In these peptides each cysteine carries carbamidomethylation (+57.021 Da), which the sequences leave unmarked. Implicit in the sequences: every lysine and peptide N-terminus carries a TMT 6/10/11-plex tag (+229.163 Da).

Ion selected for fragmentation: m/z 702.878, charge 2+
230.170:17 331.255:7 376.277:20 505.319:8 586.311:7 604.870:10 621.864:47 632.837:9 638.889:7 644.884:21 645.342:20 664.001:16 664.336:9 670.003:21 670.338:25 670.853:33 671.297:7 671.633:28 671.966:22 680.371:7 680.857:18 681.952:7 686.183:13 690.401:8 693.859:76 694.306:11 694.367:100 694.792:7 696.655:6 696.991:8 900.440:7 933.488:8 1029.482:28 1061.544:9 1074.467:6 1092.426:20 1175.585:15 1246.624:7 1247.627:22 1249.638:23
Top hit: NQNENAEK (99%)
Mods: only the fixed ones
Intensity explained: 28%
Protein: H/ACA ribonucleoprotein complex subunit 4, putative (PF3D7_1417500, Q8ILS0)
Protein positions: 445-452
Organism: Plasmodium falciparum
Assignments:
  230.170 cleaved tag
  376.277 y1+
  505.319 y2+
  586.311 b3+
  690.401 y4+
  694.367 prec-NH3++
  900.440 b6+
  933.488 y6+
  1029.482 b7+
  1061.544 y7+

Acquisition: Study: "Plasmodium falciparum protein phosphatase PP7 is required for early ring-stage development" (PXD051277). Sample origin: Plasmodium falciparum 3D7. Sample details: strain: 3D7 DiCre PP7-HA:loxP; material: schizonts (saponin-lysed parasite pellet); medium: RPMI 1640 with Albumax II in human erythrocytes; extract: SMOAC phosphopeptide enrichment, basic reversed-phase fractionation; tmt channels: vehicle (DMSO) vs rapamycin-induced PP7 disruption, 5 each; fraction: fraction 4. Peptides were generated by digestion with trypsin. The spectra come from Orbitrap Eclipse, and fragmentation was by CID.